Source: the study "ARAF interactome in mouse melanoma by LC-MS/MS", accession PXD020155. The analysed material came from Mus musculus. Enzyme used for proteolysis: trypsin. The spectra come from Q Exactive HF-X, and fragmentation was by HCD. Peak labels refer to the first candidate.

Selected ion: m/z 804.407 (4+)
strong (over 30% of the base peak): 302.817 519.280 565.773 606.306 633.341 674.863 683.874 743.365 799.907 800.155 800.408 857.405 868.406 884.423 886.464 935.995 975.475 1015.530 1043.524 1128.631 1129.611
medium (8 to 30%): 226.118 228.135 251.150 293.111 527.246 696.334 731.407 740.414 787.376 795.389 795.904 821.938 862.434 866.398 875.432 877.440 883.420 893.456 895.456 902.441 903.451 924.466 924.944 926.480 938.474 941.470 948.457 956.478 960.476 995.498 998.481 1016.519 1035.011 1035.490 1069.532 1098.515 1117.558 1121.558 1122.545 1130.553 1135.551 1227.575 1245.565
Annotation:
* 519.28 = y5
* 606.31 = y6
* 743.37 = y7
* 857.41 = y8
* 956.48 = y9
* 1043.52 = y10
* 1130.55 = y11
* 565.77 = y11^2
* 1245.57 = y12
* 868.41 = y16^2
* 924.94 = y17^2
* 975.48 = y18^2
* 696.33 = y19^3
* 902.44 = b8
* 1015.53 = b9
* 1128.63 = b10
* 633.34 = b11^2
* 683.87 = b12^2
* 740.41 = b13^2
* 821.94 = b14^2
* 886.46 = b15^2
* 936.00 = b16^2
* 938.47 = y9-H2O
* 1227.58 = y12-H2O
* 1035.01 = y19-H2O^2
* 1035.49 = y19-NH3^2
* 674.86 = b12-H2O^2
* 731.41 = b13-H2O^2
* 1121.56 = b20-NH3^2
* 799.91 = precursor-H2O^4
* 800.16 = precursor-NH3^4
* 251.15 = internal LH
* 293.11 = internal YE
* 800.41 = precursor-NH3^4 13C
* 903.45 = b8 13C
Sequence: VTREDITSLLHTIYEVVDSSVNHSPTSSK
Posterior probability: 90%
Other contenders: nothing close
Calculated monoisotopic mass: 3213.6154 Da
Bond coverage: 17 of 28
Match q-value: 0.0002
Species: Mus musculus